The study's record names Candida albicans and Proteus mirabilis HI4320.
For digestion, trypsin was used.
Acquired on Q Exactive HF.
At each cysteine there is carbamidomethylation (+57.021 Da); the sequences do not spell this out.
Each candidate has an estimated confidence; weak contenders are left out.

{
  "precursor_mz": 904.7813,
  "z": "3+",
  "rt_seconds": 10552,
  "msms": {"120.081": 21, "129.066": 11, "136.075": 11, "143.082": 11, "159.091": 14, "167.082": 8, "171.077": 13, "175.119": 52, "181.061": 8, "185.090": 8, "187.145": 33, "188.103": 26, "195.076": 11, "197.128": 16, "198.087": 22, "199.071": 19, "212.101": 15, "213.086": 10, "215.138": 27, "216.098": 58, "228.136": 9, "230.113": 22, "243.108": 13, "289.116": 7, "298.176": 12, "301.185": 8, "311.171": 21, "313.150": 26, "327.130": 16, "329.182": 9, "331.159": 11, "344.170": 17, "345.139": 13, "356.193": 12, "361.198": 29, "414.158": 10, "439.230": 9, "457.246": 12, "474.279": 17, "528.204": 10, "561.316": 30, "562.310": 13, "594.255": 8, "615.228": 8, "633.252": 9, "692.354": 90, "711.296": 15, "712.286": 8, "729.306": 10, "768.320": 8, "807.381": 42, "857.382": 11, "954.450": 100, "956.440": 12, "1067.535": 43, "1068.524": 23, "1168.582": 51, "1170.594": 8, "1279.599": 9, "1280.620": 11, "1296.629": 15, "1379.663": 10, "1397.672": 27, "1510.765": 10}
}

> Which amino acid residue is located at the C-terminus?
Arginine, R.

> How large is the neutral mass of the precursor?
Subtract 1.00728 from the m/z and multiply the result by 3: 2711.322 Da.

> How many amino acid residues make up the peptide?
Its length is 24 residues.

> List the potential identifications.
1. NTESNSLGANLTLTQTIFDMSLWR - 99%

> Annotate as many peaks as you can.
120.081 immonium F, 129.066 int. GA, 159.091 immonium W, 175.119 y1, 187.145 int. LT-28, 188.103 a2, 197.128 int. LT-18, 198.087 b2-18, 199.071 b2-17, 212.101 int. TQ-18, 215.138 int. LT, 216.098 b2, 228.136 int. NL, 230.113 int. TQ, 243.108 int. GAN, 289.116 int. SNS, 311.171 int. NLT-18, 313.150 int. TQT-18, 327.130 b3-18, 329.182 int. NLT, 331.159 int. TQT, 344.170 y2-17, 345.139 b3, 356.193 int. LGAN, 361.198 y2, 414.158 b4-18, 474.279 y3, 528.204 b5-18, 561.316 y4, 615.228 b6-18, 633.252 b6, 692.354 y5, 729.306 b7-17, 807.381 y6, 954.450 y7, 1067.535 y8, 1168.582 y9, 1279.599 y10-17, 1296.629 y10, 1379.663 y11-18, 1397.672 y11, 1510.765 y12

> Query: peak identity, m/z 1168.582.
The ion observed at m/z 1168.582 is y9. It represents the last 9 residues (TIFDMSLWR), charge 1+.

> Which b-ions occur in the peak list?
b2, b3 and b6.

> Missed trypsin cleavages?
No missed sites.

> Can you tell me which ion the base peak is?
For m/z 954.450, the assignment is y7: the last 7 residues (FDMSLWR), charge 1+.